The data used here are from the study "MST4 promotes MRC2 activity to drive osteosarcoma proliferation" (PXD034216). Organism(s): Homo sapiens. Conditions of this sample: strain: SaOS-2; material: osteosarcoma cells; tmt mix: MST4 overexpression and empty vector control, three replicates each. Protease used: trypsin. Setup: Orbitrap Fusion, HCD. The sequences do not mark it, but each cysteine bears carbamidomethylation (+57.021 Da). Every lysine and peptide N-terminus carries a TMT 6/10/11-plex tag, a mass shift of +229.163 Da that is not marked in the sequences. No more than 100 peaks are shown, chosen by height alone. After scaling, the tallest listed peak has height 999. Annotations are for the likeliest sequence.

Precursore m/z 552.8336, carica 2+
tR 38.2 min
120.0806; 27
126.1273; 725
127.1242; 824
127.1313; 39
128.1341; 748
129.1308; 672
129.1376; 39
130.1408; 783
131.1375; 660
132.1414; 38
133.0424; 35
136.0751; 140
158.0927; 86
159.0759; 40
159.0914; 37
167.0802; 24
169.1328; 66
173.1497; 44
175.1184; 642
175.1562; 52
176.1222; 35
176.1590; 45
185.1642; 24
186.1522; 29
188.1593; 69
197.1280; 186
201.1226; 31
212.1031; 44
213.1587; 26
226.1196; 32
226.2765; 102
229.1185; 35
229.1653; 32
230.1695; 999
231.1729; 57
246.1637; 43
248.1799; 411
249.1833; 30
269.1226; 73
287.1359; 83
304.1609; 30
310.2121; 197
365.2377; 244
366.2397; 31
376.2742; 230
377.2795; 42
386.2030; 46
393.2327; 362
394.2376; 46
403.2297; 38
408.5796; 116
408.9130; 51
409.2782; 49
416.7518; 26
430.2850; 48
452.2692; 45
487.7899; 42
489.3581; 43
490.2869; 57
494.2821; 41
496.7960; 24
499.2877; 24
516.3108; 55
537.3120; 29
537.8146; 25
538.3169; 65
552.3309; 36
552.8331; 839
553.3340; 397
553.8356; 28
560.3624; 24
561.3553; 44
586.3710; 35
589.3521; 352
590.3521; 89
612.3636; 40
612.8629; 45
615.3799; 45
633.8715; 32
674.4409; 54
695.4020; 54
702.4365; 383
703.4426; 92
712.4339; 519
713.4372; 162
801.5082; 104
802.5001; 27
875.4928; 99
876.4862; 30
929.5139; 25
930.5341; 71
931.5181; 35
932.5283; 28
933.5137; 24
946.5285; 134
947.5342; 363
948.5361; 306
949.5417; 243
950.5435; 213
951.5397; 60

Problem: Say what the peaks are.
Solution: 230.1695 = cleaved tag, 552.8331 = precursor(2+), 127.1242 = tag reporter, 130.1408 = tag reporter, 128.1341 = tag reporter, 126.1273 = tag reporter, 129.1308 = tag reporter, 131.1375 = tag reporter, 175.1184 = y1, 712.4339 = y6, 553.3340 = precursor(2+)+i, 702.4365 = b4, 393.2327 = b1, 589.3521 = b3, 365.2377 = a1, 310.2121 = PVL internal, 197.1280 = PV internal, 713.4372 = y6+i, 136.0751 = immonium Y, 801.5082 = b5, 703.4426 = b4+i, 590.3521 = b3+i, 158.0927 = y1-NH3, 287.1359 = y2-NH3, 169.1328 = PV-CO internal, 231.1729 = cleaved tag+i, 490.2869 = b2, 516.3108 = y4, 674.4409 = a4, 695.4020 = y6-NH3, 409.2782 = PVLV internal, 394.2376 = b1+i, 386.2030 = y3-NH3, 615.3799 = y5, 561.3553 = a3, 127.1313 = tag reporter, 129.1376 = tag reporter, 132.1414 = tag reporter+i, 403.2297 = y3, 176.1222 = y1+i, 229.1185 = VE internal, 201.1226 = VE-CO internal, 366.2397 = a1+i, 304.1609 = y2, 553.8356 = precursor(2+)+2i, 213.1587 = VL internal, 185.1642 = VL-CO internal, 499.2877 = y4-NH3

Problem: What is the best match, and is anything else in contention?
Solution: YPVLVER
Match confidence: 99%
Alternative assignments: none close

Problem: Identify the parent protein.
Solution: Rho guanine nucleotide exchange factor 18 (ARHGEF18, Q6ZSZ5), residues 606 to 612 (other genes whose proteins hold it: 1).

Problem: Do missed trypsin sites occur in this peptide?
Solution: Count: 0.

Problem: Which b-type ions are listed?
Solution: b1, b2, b3, b4 and b5.